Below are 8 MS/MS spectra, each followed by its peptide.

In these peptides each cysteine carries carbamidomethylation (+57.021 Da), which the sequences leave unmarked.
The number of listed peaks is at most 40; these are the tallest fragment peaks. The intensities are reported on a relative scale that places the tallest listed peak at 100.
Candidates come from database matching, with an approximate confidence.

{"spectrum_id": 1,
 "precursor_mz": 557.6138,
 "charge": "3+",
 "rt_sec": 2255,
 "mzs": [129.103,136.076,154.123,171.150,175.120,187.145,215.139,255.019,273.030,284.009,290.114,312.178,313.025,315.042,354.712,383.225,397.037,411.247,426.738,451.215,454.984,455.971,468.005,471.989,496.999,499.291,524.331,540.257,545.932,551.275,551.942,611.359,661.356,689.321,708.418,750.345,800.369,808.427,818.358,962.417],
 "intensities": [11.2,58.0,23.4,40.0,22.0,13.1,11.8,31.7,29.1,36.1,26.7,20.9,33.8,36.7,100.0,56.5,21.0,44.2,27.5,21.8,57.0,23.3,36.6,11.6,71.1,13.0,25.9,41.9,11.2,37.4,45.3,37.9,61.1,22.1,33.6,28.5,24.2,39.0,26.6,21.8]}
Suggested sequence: [Acetyl]-KQEYDEAGPSIVHR
Match probability: 99%
Explained peaks: y1 (175.120), y2 (312.178), y3 (411.247), y4 (524.331), y5 (611.359), y6 (708.418), y6++ (354.712), y7++ (383.225), prec-NH3+++ (551.942), imm. Y (136.076)

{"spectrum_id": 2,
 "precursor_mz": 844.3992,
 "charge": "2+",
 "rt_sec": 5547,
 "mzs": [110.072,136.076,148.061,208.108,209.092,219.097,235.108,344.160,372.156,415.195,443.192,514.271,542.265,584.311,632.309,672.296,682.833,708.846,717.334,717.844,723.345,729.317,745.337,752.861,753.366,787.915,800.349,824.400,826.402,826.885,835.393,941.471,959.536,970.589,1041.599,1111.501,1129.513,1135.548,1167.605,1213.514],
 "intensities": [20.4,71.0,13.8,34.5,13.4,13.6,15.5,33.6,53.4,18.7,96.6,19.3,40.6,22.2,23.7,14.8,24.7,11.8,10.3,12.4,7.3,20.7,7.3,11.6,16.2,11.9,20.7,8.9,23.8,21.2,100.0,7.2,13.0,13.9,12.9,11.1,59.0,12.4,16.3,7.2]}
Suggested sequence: QPYAVSELAGHQTSAE
Match probability: 90%
Explained peaks: y1 (148.061), y2 (219.097), y6 (672.296), y7 (729.317), y8 (800.349), y11 (1129.513), y11-H2O (1111.501), b2-H2O (208.108), b2-NH3 (209.092), b3-NH3 (372.156), b4-NH3 (443.192), b5-NH3 (542.265), b9-H2O (941.471), b11-H2O (1135.548), b12-H2O++ (632.309), b13-H2O++ (682.833), prec-H2O++ (835.393), int. YA (235.108), imm. H (110.072), imm. Y (136.076)

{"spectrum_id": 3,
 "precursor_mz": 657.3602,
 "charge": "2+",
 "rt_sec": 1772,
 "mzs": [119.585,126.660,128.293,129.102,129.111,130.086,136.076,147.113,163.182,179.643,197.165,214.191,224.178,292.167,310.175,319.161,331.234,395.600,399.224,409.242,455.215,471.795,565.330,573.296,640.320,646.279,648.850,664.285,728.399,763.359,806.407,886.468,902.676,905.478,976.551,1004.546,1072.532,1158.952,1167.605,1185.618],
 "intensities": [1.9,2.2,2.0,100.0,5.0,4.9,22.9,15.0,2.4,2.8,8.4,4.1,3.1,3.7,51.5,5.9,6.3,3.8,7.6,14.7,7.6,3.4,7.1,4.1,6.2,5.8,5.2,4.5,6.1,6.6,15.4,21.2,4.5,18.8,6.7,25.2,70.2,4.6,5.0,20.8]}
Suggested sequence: KIGEGTYGVVYK
Match probability: 99%
Explained peaks: y1 (147.113), y2 (310.175), y3 (409.242), y5 (565.330), y6 (728.399), y8 (886.468), y10 (1072.532), y11 (1185.618), b8 (806.407), b9 (905.478), b10 (1004.546), b11 (1167.605), y1-H2O (129.102), y1-NH3 (130.086), y2-H2O (292.167), b2-H2O (224.178), a2 (214.191), a10 (976.551), prec-NH3++ (648.850), imm. Y (136.076)

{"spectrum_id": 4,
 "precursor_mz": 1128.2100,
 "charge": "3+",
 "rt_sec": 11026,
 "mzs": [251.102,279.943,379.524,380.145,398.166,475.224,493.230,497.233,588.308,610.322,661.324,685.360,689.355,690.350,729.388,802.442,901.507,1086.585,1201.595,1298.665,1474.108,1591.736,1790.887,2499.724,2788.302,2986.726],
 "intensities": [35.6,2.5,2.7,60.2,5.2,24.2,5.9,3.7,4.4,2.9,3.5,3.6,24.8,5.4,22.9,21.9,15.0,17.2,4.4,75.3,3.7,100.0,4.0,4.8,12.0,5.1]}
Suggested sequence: [Acetyl]-EQEMATAASSSSLEKSYELPDGQVITIGNER
Match probability: 90%
Explained peaks: y4 (475.224), y5 (588.308), y6 (689.355), y7 (802.442), y8 (901.507), y10 (1086.585), y12 (1298.665), y16 (1790.887), int. SY (251.102), int. SYE (380.145), int. PDGQ (398.166), int. SYEL (493.230), int. PDGQV (497.233)

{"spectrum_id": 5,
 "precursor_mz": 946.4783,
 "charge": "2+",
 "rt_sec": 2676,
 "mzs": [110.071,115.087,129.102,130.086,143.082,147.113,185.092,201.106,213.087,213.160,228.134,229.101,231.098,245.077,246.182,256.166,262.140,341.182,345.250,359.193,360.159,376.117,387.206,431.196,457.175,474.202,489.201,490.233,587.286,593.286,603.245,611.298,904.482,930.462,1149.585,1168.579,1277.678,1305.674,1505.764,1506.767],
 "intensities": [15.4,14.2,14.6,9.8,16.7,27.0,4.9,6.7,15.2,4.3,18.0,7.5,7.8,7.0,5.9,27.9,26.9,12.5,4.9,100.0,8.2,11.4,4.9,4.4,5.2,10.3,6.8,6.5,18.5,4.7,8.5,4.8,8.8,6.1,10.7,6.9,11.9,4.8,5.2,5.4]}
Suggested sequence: [Carbamyl]-VLMSHLGRPDGVPMPDK
Match probability: 99%
Explained peaks: y1 (147.113), y2 (262.140), y3 (359.193), y4 (490.233), y5 (587.286), y11 (1168.579), y14 (1505.764), b1 (143.082), b2 (256.166), b3 (387.206), b5 (611.298), b10 (1149.585), b12 (1305.674), y1-H2O (129.102), y1-NH3 (130.086), y3-H2O (341.182), b5-H2O (593.286), a1 (115.087), a12 (1277.678), int. PD-CO (185.092), int. PM-CO (201.106), int. PD (213.087), int. PM (229.101), imm. H (110.071), y14 isotope (1506.767)

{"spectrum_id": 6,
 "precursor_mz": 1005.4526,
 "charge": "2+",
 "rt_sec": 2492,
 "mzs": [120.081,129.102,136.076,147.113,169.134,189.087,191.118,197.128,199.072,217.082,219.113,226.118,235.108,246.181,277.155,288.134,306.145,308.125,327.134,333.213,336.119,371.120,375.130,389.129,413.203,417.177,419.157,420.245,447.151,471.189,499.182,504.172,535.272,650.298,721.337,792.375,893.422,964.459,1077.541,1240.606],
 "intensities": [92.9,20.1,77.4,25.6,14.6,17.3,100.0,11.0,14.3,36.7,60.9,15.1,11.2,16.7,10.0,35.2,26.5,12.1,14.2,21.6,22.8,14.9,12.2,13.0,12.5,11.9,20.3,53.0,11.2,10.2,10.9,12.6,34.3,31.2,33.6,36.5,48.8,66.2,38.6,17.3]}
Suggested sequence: AFSEN[Deamidated]GYYLATAADDSSVK
Match probability: 99%
Explained peaks: y1 (147.113), y2 (246.181), y3 (333.213), y4 (420.245), y5 (535.272), y6 (650.298), y7 (721.337), y8 (792.375), y9 (893.422), y10 (964.459), y11 (1077.541), y12 (1240.606), b2 (219.113), b3 (306.145), y1-H2O (129.102), b3-H2O (288.134), b4-H2O (417.177), a2 (191.118), int. SE-CO (189.087), int. SE-H2O (199.072), int. SE (217.082), int. FS (235.108), int. YL (277.155), int. YY (327.134), int. N[Deamidated]GY (336.119), int. SEN[Deamidated]G (389.129), int. N[Deamidated]GYY (499.182), imm. F (120.081), imm. Y (136.076)

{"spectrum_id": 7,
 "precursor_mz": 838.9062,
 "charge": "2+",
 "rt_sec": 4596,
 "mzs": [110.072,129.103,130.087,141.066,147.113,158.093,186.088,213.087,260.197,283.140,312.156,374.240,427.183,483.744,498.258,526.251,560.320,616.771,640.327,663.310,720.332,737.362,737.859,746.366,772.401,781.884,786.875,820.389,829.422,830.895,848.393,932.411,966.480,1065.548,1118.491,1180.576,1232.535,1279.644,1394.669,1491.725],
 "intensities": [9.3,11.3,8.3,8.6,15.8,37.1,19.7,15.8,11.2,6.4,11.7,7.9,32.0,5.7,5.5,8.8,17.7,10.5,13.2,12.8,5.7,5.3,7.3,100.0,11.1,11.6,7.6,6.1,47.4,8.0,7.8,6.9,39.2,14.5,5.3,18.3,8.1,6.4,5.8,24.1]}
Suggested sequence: NAPDVDVHGPDWNLK
Match probability: 99%
Explained peaks: y1 (147.113), y2 (260.197), y3 (374.240), y4 (560.320), y6 (772.401), y7 (829.422), y8 (966.480), y8++ (483.744), y9 (1065.548), y10 (1180.576), y11 (1279.644), y11++ (640.327), y12 (1394.669), y13 (1491.725), y13++ (746.366), y14++ (781.884), b2 (186.088), b3 (283.140), b8 (848.393), y1-H2O (129.103), y1-NH3 (130.087), y13-H2O++ (737.362), y13-NH3++ (737.859), a2 (158.093), int. PD (213.087), int. PDV (312.156), int. PDVD (427.183), int. PDVDV (526.251), int. PDVDVH (663.310), imm. H (110.072)

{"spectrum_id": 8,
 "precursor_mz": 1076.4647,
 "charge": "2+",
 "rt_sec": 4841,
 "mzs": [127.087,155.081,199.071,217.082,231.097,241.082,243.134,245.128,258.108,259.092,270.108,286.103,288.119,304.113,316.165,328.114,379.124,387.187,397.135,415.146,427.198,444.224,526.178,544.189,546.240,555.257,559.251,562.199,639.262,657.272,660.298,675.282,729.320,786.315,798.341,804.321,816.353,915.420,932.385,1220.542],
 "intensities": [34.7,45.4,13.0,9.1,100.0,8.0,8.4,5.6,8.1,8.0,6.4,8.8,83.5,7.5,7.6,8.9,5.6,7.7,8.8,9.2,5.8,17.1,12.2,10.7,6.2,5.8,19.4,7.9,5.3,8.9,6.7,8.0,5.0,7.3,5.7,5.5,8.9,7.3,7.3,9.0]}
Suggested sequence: EESSELEQPFAQDTSSVGPD
Match probability: 90%
Explained peaks: y2 (231.097), y3 (288.119), y4 (387.187), y12 (1220.542), b2 (259.092), b5 (562.199), b6 (675.282), b7 (804.321), b8 (932.385), y3-H2O (270.108), b2-H2O (241.082), b3-H2O (328.114), b4-H2O (415.146), b5-H2O (544.189), b6-H2O (657.272), b7-H2O (786.315), int. GP-CO (127.087), int. GP (155.081), int. ES-H2O (199.071), int. ES (217.082), int. EL (243.134), int. PF (245.128), int. EQ (258.108), int. ESS-H2O (286.103), int. ESS (304.113), int. PFA (316.165), int. QPFA (444.224), int. PFAQD (559.251), int. PFAQDT (660.298)

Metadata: The sample was taken from Homo sapiens. Dissociation method: HCD.